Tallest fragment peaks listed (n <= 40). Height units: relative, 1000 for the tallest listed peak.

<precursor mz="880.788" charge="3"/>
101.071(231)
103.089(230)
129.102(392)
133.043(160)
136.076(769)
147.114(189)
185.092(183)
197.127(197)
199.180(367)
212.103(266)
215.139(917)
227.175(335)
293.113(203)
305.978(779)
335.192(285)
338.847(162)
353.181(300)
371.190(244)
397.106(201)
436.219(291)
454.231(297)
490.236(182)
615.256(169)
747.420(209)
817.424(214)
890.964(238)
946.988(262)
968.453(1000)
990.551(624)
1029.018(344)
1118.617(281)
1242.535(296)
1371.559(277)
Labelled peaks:
y1 +K 147.114
y3 +TS 335.192
y7 747.420
y10 +ATA 990.551
y11 +K 1118.617
y16 2+ 817.424
y17 2+ +F 890.964
b3 +EIQ 371.190
y1-H2O 129.102
b3-H2O 353.181
b4-H2O 454.231
a2 215.139
imm(Q) 101.071
Candidate peptides:
- EIQTLM[+15.9949]QFGDTEIKATAIDIATSK, high, 90%
Modified residues: oxidation on M6
Formula: C114H190N28O41S
Calculated mass: 2639.3364 Da
Backbone bonds with an ion: 8 of 23
Taxon: Homo sapiens
Measured neutral mass: 2639.342 Da

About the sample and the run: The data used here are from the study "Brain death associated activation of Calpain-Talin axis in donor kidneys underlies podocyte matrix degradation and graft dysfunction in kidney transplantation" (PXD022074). Organism(s): Homo sapiens. Experimental condition: run type: fraction series; material: kidney cortex biopsy, pooled; fraction: gel slice 10. Digestion was done with trypsin. The data come from Q Exactive HF.